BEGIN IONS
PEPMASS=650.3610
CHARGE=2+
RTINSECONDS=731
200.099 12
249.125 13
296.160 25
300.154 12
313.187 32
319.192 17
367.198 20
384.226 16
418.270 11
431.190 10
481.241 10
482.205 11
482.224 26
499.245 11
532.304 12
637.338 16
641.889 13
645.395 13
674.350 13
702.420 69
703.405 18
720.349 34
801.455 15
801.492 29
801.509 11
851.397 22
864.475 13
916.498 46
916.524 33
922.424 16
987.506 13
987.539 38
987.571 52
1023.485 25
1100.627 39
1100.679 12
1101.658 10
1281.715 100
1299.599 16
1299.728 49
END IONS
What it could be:
1. QALADVGLNVTAK, probability 0.90
Mods: none; Formula: C56H98N16O19; Error: -9.2 ppm; Explained intensity: 51%; Bond coverage: 9 of 12; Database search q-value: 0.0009; Observed mass: 1298.707 Da; Order not shown by the fragments: Q1-A2, T11-K13
Ion assignments: 702.420 (y7), 1299.728 (precursor), 916.498 (y9), 1100.627 (y11), 987.539 (y10), 313.187 (b3), 801.492 (y8), 482.224 (b5-NH3), 296.160 (b3-NH3), 367.198 (b4-NH3), 319.192 (y3), 384.226 (b4), 637.338 (b7-H2O), 645.395 (y6), 300.154 (int. LAD), 532.304 (y5), 499.245 (b5), 418.270 (y4), 481.241 (b5-H2O)

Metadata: Sample species: Pseudomonas syringae. Secretome of Pseudomonas syringae pv. actinidiae biovar 3 was compared after 24 h in hrp-inducing minimal medium with or without kiwifruit or tomato leaf extract. The study asks how plant signals and temperature affect type III secretion and protein secretion. Peptides were produced with trypsin as the protease. MS/MS acquired on TripleTOF 5600.